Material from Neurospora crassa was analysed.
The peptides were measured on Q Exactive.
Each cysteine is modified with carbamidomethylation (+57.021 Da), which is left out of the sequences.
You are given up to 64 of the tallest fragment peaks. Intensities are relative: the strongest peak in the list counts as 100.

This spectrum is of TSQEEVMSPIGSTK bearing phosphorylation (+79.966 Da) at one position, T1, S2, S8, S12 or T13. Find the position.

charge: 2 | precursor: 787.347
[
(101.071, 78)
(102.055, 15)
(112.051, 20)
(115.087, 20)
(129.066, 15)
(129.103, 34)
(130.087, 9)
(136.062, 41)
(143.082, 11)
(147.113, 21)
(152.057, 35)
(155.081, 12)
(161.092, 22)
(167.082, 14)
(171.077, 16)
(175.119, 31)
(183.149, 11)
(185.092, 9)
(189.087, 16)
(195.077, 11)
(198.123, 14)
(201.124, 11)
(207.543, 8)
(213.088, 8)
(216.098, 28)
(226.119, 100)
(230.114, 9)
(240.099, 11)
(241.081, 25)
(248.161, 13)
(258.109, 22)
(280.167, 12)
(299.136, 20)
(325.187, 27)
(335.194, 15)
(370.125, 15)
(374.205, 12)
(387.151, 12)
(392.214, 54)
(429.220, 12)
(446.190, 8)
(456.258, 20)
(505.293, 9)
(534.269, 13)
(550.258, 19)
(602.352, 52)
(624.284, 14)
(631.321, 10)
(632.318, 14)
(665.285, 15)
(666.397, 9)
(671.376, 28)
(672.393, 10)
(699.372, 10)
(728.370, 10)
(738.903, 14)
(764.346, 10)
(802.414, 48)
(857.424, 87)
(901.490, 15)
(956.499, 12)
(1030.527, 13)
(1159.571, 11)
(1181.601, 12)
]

Modification site S8, peptide TSQEEVMS(+79.97)PIGSTK. Looking at y3 at 335.194, y4 at 392.214 and y6 at 602.352, the match is with S8, not with S12. Modification at S8 explains y3 at 335.194, y4 at 392.214 and y6 at 602.352; modification at T13 does not. What is seen for b2 at 189.087 and b4 at 446.190 fits S8 and does not fit S2.

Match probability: 0.99
Peaks accounted for:
147.113	y1 +K
248.161	y2 +T
335.194	y3 +S
392.214	y4 +G
602.352	y6 +PI
189.087	b2 +TS
446.190	b4 +QE
129.103	y1-H2O
130.087	y1-NH3
374.205	y4-H2O
671.376	y7-H3PO4
802.414	y8-H3PO4
901.490	y9-H3PO4
1030.527	y10-H3PO4
1159.571	y11-H3PO4
171.077	b2-H2O
299.136	b3-H2O
161.092	a2
387.151	internal-QEE
101.071	imm Q
102.055	imm E